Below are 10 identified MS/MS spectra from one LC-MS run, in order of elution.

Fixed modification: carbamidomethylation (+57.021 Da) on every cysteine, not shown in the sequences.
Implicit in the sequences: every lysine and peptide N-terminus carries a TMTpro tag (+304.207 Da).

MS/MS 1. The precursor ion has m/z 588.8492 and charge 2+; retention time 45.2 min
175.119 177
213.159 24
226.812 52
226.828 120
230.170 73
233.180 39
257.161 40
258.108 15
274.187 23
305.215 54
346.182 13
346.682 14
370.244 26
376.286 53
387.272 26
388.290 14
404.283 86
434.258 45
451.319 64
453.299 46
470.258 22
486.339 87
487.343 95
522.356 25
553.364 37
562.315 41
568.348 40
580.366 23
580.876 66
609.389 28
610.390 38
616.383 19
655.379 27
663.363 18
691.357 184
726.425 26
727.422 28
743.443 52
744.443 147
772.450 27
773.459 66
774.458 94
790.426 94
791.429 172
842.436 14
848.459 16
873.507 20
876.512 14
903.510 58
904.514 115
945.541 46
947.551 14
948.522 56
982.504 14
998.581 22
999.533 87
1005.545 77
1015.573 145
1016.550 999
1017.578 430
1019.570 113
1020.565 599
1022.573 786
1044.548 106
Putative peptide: EQEVLVR, good, 90%
Peaks accounted for:
175.119 → y1
257.161 → y2-NH3
274.187 → y2
305.215 → tag ion
370.244 → y3-NH3
387.272 → y3
434.258 → b1
486.339 → y4
562.315 → b2
663.363 → a3
691.357 → b3
743.443 → y6
790.426 → b4
903.510 → b5

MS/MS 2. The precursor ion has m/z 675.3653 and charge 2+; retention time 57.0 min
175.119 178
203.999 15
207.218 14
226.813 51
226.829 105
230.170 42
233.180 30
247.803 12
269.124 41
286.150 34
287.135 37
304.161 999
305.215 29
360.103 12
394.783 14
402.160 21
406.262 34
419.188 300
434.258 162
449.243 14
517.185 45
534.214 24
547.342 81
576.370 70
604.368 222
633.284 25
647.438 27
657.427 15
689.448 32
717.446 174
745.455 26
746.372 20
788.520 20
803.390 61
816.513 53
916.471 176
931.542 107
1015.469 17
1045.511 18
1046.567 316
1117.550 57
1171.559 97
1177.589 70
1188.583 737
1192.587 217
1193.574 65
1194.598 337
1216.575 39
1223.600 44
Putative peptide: ELGLVDDER, firm, 99%
Peaks accounted for:
175.119 → y1
286.150 → y2-H2O
287.135 → y2-NH3
304.161 → y2
305.215 → tag ion
360.103 → internal DDE
402.160 → y3-NH3
406.262 → a1
419.188 → y3
434.258 → b1
517.185 → y4-NH3
534.214 → y4
547.342 → b2
576.370 → a3
604.368 → b3
633.284 → y5
689.448 → a4
717.446 → b4
746.372 → y6
788.520 → a5
803.390 → y7
816.513 → b5
916.471 → y8
931.542 → b6
1046.567 → b7

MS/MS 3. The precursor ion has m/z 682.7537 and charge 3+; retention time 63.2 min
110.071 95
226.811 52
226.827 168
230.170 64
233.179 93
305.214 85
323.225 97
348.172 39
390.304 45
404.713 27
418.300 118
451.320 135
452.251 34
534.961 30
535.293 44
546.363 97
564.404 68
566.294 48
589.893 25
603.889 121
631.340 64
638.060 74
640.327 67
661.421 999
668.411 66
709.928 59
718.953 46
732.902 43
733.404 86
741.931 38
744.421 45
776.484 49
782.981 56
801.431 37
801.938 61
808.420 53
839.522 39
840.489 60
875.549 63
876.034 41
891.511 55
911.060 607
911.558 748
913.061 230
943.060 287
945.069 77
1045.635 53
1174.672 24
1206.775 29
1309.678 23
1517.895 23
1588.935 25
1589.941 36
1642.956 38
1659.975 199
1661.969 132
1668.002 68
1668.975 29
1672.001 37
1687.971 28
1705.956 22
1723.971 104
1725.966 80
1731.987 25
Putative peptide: LQLKDEM[Oxidation]LK, good, 90%
Peaks accounted for:
305.214 → tag ion
390.304 → a1
418.300 → b1
451.320 → y1
546.363 → b2
564.404 → y2
603.889 → b5++
661.421 → parent-CH4SO+++
668.411 → b6++
741.931 → b7++
776.484 → y4-CH4SO
840.489 → y4
891.511 → y5-CH4SO
1206.775 → b5

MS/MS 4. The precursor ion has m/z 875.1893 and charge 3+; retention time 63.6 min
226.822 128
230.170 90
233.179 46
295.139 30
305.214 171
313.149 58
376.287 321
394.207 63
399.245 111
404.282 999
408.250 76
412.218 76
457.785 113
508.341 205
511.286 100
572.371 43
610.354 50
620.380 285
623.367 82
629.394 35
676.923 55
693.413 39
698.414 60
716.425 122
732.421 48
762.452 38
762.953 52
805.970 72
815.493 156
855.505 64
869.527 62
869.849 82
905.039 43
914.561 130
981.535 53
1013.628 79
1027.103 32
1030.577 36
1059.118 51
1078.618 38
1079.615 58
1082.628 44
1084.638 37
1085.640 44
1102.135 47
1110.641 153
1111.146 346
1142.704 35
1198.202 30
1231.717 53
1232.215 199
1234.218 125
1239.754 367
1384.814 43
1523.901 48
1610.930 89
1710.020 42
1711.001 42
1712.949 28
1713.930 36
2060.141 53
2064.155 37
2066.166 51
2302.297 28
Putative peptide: VPAGSVVVSGNLPSKDGK, firm, 99%
Peaks accounted for:
305.214 → tag ion
313.149 → internal PAGS
376.287 → a1
404.282 → b1
412.218 → internal NLPS
508.341 → y2
511.286 → internal PAGSVV
572.371 → b3
620.380 → y6++
623.367 → y3
629.394 → b4
676.923 → y7++
698.414 → b5-H2O
716.425 → b5
732.421 → internal PSKD
762.452 → y9++
762.953 → y9++ isotope
805.970 → y10++
815.493 → b6
855.505 → y11++
905.039 → y12++
914.561 → b7
1013.628 → b8
1078.618 → b17-NH3++
1102.135 → y17-NH3++
1110.641 → y17++
1111.146 → y17++ isotope
1142.704 → y5
1239.754 → y6
1384.814 → b12
1523.901 → y9
1610.930 → y10

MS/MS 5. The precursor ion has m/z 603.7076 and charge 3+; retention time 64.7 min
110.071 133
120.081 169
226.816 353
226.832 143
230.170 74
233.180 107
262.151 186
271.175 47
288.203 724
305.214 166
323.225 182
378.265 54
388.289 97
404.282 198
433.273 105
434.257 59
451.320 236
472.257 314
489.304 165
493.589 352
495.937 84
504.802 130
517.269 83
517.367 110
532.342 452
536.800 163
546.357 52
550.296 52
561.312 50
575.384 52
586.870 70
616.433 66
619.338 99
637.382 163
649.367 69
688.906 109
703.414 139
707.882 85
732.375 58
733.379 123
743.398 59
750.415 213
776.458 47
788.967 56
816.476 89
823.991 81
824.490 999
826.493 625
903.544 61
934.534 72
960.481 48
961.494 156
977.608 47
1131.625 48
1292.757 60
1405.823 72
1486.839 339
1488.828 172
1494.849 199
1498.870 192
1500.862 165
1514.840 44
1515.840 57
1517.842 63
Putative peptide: VIVSEALRGEK, good, 90%
Peaks accounted for:
305.214 → tag ion
404.282 → b1
451.320 → y1
489.304 → y6++
517.367 → b2
586.870 → b8++
616.433 → b3
637.382 → y3
703.414 → y10++
776.458 → y4-NH3
903.544 → b6
977.608 → y6
1292.757 → y9
1405.823 → y10

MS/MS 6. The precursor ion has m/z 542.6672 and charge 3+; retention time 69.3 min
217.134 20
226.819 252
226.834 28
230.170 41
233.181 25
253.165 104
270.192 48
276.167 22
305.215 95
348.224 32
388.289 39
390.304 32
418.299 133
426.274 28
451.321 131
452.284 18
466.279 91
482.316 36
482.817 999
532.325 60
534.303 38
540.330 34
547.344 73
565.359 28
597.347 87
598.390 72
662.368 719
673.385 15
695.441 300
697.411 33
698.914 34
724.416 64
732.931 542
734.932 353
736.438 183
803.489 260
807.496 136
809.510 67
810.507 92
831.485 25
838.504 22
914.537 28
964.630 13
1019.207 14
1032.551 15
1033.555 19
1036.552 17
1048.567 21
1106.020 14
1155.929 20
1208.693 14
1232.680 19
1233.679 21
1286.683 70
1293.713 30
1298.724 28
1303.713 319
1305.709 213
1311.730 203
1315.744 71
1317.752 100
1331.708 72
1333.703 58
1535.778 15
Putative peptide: IEDLRPFK, firm, 99%
Peaks accounted for:
305.215 → tag ion
348.224 → y3++
390.304 → a1
418.299 → b1
426.274 → y4++
451.321 → y1
466.279 → b5++
482.817 → y5++
540.330 → y6++
547.344 → b2
598.390 → y2
662.368 → b3
695.441 → y3
914.537 → b5-NH3
964.630 → y5
1208.693 → y7

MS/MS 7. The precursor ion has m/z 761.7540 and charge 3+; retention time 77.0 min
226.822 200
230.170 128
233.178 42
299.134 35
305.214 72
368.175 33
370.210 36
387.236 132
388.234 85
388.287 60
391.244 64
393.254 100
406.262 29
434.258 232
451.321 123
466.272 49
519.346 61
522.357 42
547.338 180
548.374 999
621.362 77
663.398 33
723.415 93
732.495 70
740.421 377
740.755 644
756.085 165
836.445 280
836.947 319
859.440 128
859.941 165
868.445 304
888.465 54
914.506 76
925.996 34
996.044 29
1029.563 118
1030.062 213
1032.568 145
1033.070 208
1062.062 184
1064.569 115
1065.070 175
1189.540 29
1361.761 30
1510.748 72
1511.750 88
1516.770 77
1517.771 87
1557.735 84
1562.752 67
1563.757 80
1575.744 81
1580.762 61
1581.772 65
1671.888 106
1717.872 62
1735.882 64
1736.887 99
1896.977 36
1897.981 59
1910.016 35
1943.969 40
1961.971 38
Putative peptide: EIPMRPGQLFM[Oxidation]DPK, good, 90%
Peaks accounted for:
305.214 → tag ion
406.262 → a1
434.258 → b1
451.321 → y1
466.272 → b5++
519.346 → a2
547.338 → b2
548.374 → y2
663.398 → y3
740.421 → parent-CH4SO+++
740.755 → parent-CH4SO+++ isotope
756.085 → parent-NH3+++
859.440 → b12-H2O++
859.941 → b12-NH3++
868.445 → b12++
914.506 → b5-NH3
1671.888 → b12-CH4SO
1717.872 → b12-H2O
1735.882 → b12
1736.887 → b12 isotope

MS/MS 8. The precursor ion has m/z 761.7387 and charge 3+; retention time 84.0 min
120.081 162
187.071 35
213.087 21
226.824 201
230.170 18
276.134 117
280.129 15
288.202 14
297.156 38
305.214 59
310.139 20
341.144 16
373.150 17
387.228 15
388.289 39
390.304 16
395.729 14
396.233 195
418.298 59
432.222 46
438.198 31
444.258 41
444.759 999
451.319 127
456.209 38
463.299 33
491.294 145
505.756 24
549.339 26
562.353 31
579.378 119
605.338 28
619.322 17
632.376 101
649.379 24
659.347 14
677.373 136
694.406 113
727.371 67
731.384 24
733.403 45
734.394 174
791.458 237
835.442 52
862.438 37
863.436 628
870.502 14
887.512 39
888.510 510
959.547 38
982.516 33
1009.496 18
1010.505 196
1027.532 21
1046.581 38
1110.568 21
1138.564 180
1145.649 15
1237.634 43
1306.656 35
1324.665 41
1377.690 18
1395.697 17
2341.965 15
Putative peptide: WWGEFQVSAPPDQK, firm, 99%
Peaks accounted for:
120.081 → imm(F)
187.071 → internal GE
213.087 → internal PD
276.134 → internal FQ
305.214 → tag ion
310.139 → internal PPD
341.144 → internal PDQ
373.150 → internal WGE
387.228 → y4-H2O++
396.233 → y4++
438.198 → internal PPDQ
444.759 → y5++
451.319 → y1
463.299 → a1
491.294 → b1
562.353 → y2-NH3
579.378 → y2
649.379 → a2
677.373 → b2
694.406 → y3
734.394 → b3
791.458 → y4
835.442 → a4
863.436 → b4
870.502 → y5-H2O
888.510 → y5
959.547 → y6
982.516 → a5
1010.505 → b5
1046.581 → y7
1110.568 → a6
1138.564 → b6
1145.649 → y8
1237.634 → b7
1306.656 → b8-H2O
1324.665 → b8
1377.690 → b9-H2O
1395.697 → b9

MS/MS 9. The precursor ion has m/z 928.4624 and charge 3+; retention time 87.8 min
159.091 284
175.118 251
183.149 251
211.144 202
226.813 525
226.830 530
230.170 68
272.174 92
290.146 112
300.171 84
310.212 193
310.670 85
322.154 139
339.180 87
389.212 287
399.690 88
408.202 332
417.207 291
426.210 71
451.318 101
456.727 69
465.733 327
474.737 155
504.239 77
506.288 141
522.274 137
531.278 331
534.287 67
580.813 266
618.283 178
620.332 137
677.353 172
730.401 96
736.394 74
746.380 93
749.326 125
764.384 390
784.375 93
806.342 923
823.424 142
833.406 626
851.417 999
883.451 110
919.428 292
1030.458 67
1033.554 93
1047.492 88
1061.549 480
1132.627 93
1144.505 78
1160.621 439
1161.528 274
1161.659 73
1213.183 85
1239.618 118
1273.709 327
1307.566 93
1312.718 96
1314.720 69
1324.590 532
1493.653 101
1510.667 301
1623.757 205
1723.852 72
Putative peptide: SNNGSSPLVLWYNQLGMNDVDR, firm, 99%
Peaks accounted for:
159.091 → imm(W)
175.118 → y1
183.149 → internal PL-CO
211.144 → internal PL
272.174 → internal LW-CO
290.146 → y2
300.171 → internal LW
310.212 → internal PLV
389.212 → y3
504.239 → y4
506.288 → b2
618.283 → y5
620.332 → b3
677.353 → b4
736.394 → a5
746.380 → b5-H2O
749.326 → y6
764.384 → b5
806.342 → y7
823.424 → a6
833.406 → b6-H2O
851.417 → b6
919.428 → y8
1030.458 → y9-NH3
1033.554 → a8
1047.492 → y9
1061.549 → b8
1132.627 → a9
1144.505 → y10-NH3
1160.621 → b9
1161.528 → y10
1273.709 → b10
1307.566 → y11-NH3
1324.590 → y11
1493.653 → y12-NH3
1510.667 → y12
1623.757 → y13

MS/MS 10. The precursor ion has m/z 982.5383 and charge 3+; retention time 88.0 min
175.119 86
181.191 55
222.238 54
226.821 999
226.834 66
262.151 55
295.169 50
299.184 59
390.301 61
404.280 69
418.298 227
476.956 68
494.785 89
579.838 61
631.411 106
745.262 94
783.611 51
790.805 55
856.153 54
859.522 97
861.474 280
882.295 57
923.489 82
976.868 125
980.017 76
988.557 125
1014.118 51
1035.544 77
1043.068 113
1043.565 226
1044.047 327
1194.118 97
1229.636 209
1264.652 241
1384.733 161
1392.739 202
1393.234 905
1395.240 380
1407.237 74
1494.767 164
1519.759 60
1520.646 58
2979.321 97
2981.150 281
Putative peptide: IAAALDELGYIPNRAPDILSNATSR, good, 90%
Peaks accounted for:
175.119 → y1
262.151 → y2
390.301 → a1
418.298 → b1
631.411 → b4
859.522 → b6
861.474 → y8
976.868 → parent-NH3+++
988.557 → b7
1035.544 → y19-NH3++
1043.068 → b17++
1043.565 → b17++ isotope
1044.047 → y19++
1264.652 → y24++
1494.767 → y14-NH3

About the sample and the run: Digested with trypsin. Acquisition was done on Orbitrap Fusion Lumos.